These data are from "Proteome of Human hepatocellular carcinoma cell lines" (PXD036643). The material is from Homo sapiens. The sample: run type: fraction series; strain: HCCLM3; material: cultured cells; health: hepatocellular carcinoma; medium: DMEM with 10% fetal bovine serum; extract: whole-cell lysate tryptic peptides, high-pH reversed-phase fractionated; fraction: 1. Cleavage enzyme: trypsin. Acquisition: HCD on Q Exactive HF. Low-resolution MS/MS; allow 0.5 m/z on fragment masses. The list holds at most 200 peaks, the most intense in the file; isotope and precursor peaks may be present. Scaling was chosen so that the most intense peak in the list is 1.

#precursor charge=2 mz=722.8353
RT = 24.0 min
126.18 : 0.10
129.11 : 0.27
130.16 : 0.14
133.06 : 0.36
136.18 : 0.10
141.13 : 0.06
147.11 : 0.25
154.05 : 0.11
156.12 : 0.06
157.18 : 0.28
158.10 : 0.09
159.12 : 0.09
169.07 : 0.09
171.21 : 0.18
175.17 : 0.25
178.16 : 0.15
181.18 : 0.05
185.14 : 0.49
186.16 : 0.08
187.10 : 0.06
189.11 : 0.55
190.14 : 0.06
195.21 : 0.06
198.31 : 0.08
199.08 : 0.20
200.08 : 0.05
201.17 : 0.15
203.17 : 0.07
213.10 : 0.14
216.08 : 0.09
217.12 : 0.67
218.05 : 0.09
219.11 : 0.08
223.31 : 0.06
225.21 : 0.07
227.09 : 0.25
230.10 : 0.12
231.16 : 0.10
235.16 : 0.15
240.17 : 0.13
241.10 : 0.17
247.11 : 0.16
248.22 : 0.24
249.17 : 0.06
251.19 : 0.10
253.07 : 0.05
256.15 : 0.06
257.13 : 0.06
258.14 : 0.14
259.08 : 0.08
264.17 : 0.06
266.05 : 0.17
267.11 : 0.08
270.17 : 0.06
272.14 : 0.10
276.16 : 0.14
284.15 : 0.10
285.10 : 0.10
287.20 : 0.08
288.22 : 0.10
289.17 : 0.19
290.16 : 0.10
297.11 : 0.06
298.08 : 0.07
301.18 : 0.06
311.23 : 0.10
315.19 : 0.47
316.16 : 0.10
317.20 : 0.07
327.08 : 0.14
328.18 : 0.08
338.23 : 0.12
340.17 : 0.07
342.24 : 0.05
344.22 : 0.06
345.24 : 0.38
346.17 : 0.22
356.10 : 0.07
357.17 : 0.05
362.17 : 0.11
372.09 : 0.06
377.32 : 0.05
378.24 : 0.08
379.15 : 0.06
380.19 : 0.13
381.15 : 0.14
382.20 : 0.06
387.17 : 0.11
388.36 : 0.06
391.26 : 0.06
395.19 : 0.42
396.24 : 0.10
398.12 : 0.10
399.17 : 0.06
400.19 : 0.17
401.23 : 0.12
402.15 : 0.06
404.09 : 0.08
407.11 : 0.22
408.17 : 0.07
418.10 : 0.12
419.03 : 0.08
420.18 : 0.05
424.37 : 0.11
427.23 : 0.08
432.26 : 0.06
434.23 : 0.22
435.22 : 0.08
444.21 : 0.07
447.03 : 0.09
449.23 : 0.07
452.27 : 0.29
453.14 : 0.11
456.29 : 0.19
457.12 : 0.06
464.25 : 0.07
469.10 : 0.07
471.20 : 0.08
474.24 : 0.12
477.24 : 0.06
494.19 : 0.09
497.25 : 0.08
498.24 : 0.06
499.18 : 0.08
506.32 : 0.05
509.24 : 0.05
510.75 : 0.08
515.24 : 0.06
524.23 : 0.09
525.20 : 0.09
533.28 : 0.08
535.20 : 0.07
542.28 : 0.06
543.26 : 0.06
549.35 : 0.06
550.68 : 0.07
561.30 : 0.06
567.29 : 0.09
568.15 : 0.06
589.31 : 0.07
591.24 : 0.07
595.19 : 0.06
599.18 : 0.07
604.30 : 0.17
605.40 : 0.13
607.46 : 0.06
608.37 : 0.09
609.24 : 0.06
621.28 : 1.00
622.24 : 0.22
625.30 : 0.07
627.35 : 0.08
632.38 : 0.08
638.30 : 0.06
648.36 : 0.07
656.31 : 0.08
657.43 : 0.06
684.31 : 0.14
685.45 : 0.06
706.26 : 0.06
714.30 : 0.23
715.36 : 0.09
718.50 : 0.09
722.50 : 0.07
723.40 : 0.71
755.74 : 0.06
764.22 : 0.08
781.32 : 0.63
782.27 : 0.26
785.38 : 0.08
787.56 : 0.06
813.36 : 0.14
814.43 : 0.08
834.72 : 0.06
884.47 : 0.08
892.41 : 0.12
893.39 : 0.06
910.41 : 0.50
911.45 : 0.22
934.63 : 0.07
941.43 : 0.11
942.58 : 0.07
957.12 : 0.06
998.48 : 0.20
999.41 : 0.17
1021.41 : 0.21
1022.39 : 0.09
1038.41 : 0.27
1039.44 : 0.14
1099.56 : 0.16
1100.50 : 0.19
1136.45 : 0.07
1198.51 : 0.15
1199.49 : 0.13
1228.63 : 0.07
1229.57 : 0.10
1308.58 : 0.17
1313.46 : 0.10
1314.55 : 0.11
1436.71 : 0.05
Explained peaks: {"147.11": "y1", "315.19": "y3", "452.27": "y4", "567.29": "y5", "813.36": "y7", "884.47": "y8", "941.43": "y9", "998.48": "y10", "1099.56": "y11", "1228.63": "y12", "217.12": "b2", "346.17": "b3", "447.03": "b4", "561.30": "b6", "632.38": "b7", "129.11": "y1-H2O", "201.17": "y2-NH3", "434.23": "y4-H2O", "549.35": "y5-H2O", "199.08": "b2-H2O", "189.11": "a2", "533.28": "a6", "453.14": "y4 iso1", "814.43": "y7 iso1", "942.58": "y9 iso1"}
Sequences that fit: {"SEETGGAVFDHPAK": "99%"}
Mods: none; Molecular formula: C62H93N17O23; Monoisotopic mass: 1443.6630 Da; Precursor error: -4.8 ppm; Explained intensity: 18%; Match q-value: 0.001; Cleavage: one end was not made by the enzyme